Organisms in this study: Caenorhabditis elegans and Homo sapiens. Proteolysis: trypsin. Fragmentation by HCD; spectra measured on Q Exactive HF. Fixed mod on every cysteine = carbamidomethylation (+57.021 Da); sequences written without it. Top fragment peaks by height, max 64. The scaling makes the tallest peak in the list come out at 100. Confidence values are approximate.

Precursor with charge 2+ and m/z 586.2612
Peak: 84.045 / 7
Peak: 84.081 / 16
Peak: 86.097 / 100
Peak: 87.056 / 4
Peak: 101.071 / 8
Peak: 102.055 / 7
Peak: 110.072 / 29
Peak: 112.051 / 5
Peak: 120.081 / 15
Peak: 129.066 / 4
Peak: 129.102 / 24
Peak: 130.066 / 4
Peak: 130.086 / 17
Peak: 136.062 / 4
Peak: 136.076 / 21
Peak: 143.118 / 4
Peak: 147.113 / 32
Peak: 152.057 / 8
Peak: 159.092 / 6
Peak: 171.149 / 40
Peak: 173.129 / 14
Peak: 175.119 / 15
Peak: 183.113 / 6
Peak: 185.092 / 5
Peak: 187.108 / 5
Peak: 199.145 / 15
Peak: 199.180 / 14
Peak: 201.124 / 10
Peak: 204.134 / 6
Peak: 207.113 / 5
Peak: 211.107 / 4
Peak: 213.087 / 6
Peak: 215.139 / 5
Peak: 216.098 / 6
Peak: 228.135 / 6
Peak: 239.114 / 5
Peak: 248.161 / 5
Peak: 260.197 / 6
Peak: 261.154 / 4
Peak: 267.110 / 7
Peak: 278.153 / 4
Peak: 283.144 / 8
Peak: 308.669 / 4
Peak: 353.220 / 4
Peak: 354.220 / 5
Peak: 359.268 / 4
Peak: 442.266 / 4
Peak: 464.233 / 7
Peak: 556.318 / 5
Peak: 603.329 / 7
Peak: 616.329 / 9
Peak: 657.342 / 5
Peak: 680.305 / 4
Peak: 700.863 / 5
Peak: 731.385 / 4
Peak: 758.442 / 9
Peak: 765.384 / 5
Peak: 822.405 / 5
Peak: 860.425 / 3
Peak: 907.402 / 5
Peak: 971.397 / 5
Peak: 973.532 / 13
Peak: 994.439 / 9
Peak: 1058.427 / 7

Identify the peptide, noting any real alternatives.
ISGSM(+15.99)TDWMK
Estimated confidence: almost certain

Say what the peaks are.
84.081 (imm(K-17)), 86.097 (imm(L/I)), 129.102 (y1-18), 130.086 (y1-17), 147.113 (y1), 159.092 (imm(W)), 173.129 (a2), 183.113 (b2-18), 201.124 (b2), 278.153 (y2), 464.233 (y3), 680.305 (y5), 907.402 (y8-64), 971.397 (y8), 1058.427 (y9)